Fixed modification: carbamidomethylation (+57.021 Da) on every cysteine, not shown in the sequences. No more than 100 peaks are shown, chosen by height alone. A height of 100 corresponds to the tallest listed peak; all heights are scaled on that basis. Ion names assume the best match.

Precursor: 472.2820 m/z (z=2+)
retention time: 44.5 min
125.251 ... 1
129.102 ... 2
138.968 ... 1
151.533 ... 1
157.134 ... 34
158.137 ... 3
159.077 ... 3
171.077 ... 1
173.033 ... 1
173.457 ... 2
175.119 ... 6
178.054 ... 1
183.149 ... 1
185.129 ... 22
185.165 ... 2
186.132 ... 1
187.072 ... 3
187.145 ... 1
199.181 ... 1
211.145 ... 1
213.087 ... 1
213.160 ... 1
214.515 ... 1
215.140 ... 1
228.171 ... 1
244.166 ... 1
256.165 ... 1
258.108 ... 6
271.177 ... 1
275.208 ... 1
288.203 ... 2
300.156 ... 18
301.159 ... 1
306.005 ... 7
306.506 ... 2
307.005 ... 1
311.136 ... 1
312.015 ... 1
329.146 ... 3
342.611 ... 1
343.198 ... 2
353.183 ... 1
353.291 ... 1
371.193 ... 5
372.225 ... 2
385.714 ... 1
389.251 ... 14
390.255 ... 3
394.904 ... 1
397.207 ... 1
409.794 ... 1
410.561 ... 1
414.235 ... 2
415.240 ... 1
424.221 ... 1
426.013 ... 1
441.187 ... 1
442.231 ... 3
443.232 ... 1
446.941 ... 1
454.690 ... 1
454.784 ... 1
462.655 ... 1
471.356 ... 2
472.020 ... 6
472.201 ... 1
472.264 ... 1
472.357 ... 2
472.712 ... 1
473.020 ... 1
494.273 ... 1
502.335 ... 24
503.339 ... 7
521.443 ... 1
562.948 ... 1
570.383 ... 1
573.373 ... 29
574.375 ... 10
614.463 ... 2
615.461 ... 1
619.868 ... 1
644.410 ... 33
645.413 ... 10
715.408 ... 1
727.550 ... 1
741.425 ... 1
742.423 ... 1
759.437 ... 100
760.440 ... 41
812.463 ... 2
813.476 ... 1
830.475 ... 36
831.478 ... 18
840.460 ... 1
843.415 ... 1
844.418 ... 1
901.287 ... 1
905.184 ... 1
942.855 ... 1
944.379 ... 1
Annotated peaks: 175.119 -> y1 +R, 288.203 -> y2 +I, 389.251 -> y3 +T, 502.335 -> y4 +I, 573.373 -> y5 +A, 644.410 -> y6 +A, 759.437 -> y7 +D, 830.475 -> y8 +A, 185.129 -> b2 +LA, 300.156 -> b3 +D, 371.193 -> b4 +A, 442.231 -> b5 +A, 271.177 -> y2-NH3, 372.225 -> y3-NH3, 741.425 -> y7-H2O, 812.463 -> y8-H2O, 353.183 -> b4-H2O, 424.221 -> b5-H2O, 157.134 -> a2, 343.198 -> a4, 414.235 -> a5, 159.077 -> int. AD-CO, 187.072 -> int. AD, 187.145 -> int. IT-CO, 215.140 -> int. IT, 256.165 -> int. AAI, 258.108 -> int. ADA, 329.146 -> int. ADAA, 158.137 -> a2 isotope, 186.132 -> b2 isotope, 301.159 -> b3 isotope, 390.255 -> y3 isotope, 415.240 -> a5 isotope, 443.232 -> b5 isotope, 503.339 -> y4 isotope, 574.375 -> y5 isotope, 645.413 -> y6 isotope, 742.423 -> y7-H2O isotope, 760.440 -> y7 isotope, 831.478 -> y8 isotope
Ranked matches:
1. LADAAITIR (99%)
Modified residues: none | Formula: C41H74N12O13 | Calculated mass: 942.5498 Da | Precursor mass error: -0.4 ppm | Matched intensity: 87% | Backbone bonds with an ion: 8 of 8 | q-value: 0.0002 | From protein: Polyribonucleotide nucleotidyltransferase (pnp, Q3ZXV6) | Residues: 26-34

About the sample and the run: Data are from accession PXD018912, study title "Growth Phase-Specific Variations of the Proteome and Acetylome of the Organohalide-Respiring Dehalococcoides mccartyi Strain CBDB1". Sample from Dehalococcoides mccartyi CBDB1. The sample: strain: CBDB1; material: cells; medium: carbonate-buffered synthetic medium with acetate, hydrogen and 1,2,3-trichlorobenzene. The proteins underwent trypsin digestion.